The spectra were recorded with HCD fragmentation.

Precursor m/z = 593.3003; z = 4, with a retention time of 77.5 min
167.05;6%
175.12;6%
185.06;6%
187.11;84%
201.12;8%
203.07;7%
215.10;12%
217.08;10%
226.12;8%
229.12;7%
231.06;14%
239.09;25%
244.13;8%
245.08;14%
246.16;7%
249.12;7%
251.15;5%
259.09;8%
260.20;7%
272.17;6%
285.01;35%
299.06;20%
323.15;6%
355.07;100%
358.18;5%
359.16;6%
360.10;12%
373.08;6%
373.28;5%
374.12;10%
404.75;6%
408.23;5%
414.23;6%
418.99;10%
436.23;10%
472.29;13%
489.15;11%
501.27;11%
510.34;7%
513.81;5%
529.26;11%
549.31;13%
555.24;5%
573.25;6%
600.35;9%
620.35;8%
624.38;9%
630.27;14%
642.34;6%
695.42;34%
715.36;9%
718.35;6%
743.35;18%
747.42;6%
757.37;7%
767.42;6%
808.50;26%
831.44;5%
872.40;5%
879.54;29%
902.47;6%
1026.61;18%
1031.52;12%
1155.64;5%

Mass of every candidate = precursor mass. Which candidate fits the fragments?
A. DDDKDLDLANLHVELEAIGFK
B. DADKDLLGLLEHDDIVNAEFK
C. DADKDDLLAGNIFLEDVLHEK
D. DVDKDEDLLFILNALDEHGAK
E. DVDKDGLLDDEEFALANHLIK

(E)
Count the b and y ions that match: 1 for A, 2 for B, 0 for C, 3 for D and 15 for E.

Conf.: confident
Peak labels: 187.11 a2, 695.42 y6, 879.54 y8, 808.50 y7, 743.35 b7, 1026.61 y9, 630.27 b6, 215.10 b2, 360.10 DDE internal, 489.15 DDEE internal, 436.23 LANH internal, 374.12 DEE internal, 715.36 a7, 624.38 y5, 260.20 y2, 510.34 y4, 323.15 ANH internal, 359.16 DKD internal, 414.23 KDGL internal, 573.25 b5, 404.75 y7++, 373.28 y3, 555.24 b5-H2O, 513.81 y9++, 1155.64 y10